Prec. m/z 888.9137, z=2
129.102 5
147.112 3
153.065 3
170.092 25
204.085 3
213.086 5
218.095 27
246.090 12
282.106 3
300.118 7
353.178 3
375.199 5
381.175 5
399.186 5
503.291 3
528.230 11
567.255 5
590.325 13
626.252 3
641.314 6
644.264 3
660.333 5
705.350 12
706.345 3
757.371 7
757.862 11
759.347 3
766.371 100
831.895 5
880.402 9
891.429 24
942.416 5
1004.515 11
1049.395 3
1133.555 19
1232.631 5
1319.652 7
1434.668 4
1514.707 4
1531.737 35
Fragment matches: 129.102: y1-H2O, 147.112: y1, 213.086: internal-PD, 218.095: a2, 246.090: b2, 282.106: internal-PDS-H2O, 300.118: internal-PDS, 375.199: y3, 399.186: internal-PDSV, 503.291: y4, 528.230: internal-PDSVE, 590.325: y5, 626.252: b6-H2O, 641.314: internal-PDSVEI, 644.264: b6, 660.333: y11 2+, 705.350: y6, 757.371: y13-H2O 2+, 757.862: y13-NH3 2+, 766.371: y13 2+, 831.895: y14 2+, 880.402: parent-NH3 2+, 891.429: y7, 1004.515: y8, 1133.555: y9, 1232.631: y10, 1319.652: y11, 1434.668: y12, 1514.707: y13-NH3, 1531.737: y13
Hits: {"NMPDSVEIWDSKNNK": "99%"}
Modifications: none | Formula: C75H117N21O27S | Calculated monoisotopic mass: 1775.8148 Da | Precursor error: -1.1 ppm | Observed mass: 1775.813 Da | Order taken from the database: none

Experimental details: Fragmentation | HCD.